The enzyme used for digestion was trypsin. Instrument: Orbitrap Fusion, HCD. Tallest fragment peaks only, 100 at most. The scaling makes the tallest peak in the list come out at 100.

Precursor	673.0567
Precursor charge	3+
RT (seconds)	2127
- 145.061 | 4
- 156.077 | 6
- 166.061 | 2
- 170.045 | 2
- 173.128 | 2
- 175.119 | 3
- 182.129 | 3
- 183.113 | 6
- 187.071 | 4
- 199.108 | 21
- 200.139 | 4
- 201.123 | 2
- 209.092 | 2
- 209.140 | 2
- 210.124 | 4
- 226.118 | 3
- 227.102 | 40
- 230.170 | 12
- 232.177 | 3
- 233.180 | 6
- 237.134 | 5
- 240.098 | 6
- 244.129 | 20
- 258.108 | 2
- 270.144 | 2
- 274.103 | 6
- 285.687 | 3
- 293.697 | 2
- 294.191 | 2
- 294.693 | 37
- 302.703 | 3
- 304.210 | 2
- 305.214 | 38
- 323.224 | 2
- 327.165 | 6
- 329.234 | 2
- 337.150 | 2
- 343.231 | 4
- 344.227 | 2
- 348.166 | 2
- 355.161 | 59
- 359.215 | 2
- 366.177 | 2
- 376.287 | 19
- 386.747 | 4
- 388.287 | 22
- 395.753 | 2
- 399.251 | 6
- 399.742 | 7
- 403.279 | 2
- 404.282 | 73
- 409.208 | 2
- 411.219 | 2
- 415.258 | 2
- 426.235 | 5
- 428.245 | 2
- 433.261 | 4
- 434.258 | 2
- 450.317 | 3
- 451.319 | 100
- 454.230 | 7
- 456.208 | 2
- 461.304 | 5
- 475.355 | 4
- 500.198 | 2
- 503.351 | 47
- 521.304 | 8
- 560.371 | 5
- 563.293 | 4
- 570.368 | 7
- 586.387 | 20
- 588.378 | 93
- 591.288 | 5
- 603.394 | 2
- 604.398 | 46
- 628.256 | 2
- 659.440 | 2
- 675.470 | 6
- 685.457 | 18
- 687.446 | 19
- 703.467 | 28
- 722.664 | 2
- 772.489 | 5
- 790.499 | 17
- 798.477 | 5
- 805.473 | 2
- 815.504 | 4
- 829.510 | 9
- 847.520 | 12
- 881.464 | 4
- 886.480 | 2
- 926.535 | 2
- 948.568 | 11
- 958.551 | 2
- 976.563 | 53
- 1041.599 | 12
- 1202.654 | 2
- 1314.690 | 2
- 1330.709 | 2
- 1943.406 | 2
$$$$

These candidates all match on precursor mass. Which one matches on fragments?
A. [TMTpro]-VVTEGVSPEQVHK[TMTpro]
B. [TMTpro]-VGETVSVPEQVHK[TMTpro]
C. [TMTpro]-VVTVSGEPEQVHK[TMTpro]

Answer: C

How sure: almost certain
Fragment ions: 145.06 is int(SG) | 173.13 is int(VT-28) | 183.11 is int(VT-18) | 187.07 is int(GE) | 199.11 is int(EP-28) | 201.12 is int(VT) | 209.09 is int(EP-18) | 209.14 is int(VH-28) | 226.12 is int(VSG-18) | 227.10 is int(EP) | 237.13 is int(VH) | 240.10 is int(EQ-18) | 244.13 is int(VSG) | 258.11 is int(EQ) | 274.10 is int(SGE) | 294.69 is y2^2+ | 305.21 is tag ion | 337.15 is int(PEQ-18) | 344.23 is y3^2+ | 355.16 is int(PEQ) | 376.29 is a1 | 399.74 is y4-17^2+ | 404.28 is b1 | 451.32 is y1 | 454.23 is int(PEQV) | 475.36 is a2 | 503.35 is b2 | 521.30 is y6^2+ | 570.37 is y2-18 | 586.39 is b3-18 | 588.38 is y2 | 591.29 is int(PEQVH) | 604.40 is b3 | 675.47 is a4 | 685.46 is b4-18 | 687.45 is y3 | 703.47 is b4 | 772.49 is b5-18 | 790.50 is b5 | 798.48 is y4-17 | 815.50 is y4 | 829.51 is b6-18 | 847.52 is b6 | 926.54 is y5-18 | 948.57 is a7 | 958.55 is b7-18 | 976.56 is b7 | 1041.60 is y6 | 1202.65 is b9 | 1314.69 is y9 | 1330.71 is b10